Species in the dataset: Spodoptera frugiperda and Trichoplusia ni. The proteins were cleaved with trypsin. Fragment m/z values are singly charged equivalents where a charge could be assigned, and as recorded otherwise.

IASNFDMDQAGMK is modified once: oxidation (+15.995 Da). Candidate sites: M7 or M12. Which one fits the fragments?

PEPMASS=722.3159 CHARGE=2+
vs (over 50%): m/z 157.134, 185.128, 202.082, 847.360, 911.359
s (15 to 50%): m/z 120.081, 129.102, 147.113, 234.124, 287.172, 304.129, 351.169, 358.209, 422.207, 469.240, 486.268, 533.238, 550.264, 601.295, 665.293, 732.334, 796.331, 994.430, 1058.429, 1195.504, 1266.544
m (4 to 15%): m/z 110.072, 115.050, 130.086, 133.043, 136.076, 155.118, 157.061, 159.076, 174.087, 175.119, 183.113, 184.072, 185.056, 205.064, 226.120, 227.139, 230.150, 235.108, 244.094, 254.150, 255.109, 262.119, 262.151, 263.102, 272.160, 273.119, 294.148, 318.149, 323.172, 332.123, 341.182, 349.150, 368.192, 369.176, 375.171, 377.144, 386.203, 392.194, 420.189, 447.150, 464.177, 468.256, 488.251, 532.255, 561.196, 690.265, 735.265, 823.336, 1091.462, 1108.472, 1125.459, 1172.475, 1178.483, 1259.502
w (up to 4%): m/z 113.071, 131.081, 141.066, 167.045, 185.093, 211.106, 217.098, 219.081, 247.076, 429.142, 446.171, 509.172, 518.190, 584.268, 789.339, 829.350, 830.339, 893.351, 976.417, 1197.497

The ions y3 at 351.169, y4 at 422.207 and y6 at 665.293 fit M12 and not M7. Result: site M12, IASNFDMDQAGM[Oxidation]K.

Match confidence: confident
Peak assignments:
ion	m/z
imm F	120.081
y1-H2O	129.102
y1-NH3	130.086
internal AS-CO	131.081
internal AS-H2O	141.066
y1	147.113
a2	157.134
internal AS	159.076
internal SN-CO	174.087
internal SN-H2O	184.072
b2	185.128
internal SN	202.082
internal GM[Oxidation]	205.064
internal DM-CO	219.081
y2-CH4SO	230.150
internal NF-CO	234.124
internal FD-CO	235.108
internal DQ	244.094
internal DM	247.076
b3-H2O	254.150
internal ASN-H2O	255.109
internal NF	262.119
internal FD	263.102
b3	272.160
internal ASN	273.119
y3-CH4SO	287.172
y2	294.148
internal SNF	349.150
y3	351.169
a4	358.209
b4-H2O	368.192
b4-NH3	369.176
internal NFD	377.144
b4	386.203
internal ASNF	420.189
y4	422.207
internal MDQA	446.171
internal SNFD	464.177
y5-CH4SO	486.268
internal FDMD	509.172
y5-NH3	533.238
y5	550.264
y6-CH4SO	601.295
y6	665.293
y7-CH4SO	732.334
y7	796.331
y8-CH4SO	847.360
y8-H2O	893.351
y8	911.359
y9-CH4SO	994.430
y9	1058.429
y10-CH4SO	1108.472
y10	1172.475
y11-CH4SO	1195.504
y11	1259.502
y12-CH4SO	1266.544